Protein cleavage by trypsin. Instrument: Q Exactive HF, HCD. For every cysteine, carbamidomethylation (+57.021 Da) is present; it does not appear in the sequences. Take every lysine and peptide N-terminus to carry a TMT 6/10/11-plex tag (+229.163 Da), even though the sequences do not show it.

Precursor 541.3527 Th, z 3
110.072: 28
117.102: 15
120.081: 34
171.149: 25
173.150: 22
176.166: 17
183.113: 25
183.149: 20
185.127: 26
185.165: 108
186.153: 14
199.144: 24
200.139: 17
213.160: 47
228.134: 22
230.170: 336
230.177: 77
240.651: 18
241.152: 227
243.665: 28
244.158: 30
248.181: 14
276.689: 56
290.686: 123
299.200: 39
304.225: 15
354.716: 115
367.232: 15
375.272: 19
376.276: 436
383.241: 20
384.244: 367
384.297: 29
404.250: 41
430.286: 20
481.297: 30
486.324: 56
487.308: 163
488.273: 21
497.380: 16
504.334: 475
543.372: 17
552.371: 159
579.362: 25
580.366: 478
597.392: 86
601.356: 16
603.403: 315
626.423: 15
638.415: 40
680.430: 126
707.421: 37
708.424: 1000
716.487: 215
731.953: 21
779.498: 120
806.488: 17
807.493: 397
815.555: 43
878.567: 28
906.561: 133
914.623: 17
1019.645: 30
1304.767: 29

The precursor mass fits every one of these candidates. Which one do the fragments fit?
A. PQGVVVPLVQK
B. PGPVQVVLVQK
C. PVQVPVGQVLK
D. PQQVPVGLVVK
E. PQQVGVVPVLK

PGPVQVVLVQK, option B.

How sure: 99%
Annotated peaks:
ion	m/z
y1	376.276
y2	504.334
y3	603.403
y4	716.487
y5	815.555
y6	914.623
b2	384.244
b3	481.297
b4	580.366
b5	708.424
b6	807.493
b7	906.561
b8	1019.645
y2-H2O	486.324
y2-NH3	487.308
y2-NH3(2+)	244.158
a4	552.371
a5	680.430
a6	779.498
a7	878.567
int(VV-CO)	171.149
int(VL-CO)	185.165
int(VV)	199.144
int(VQ-CO)	200.139
int(VL)	213.160
int(VQ)	228.134
cleaved tag	230.170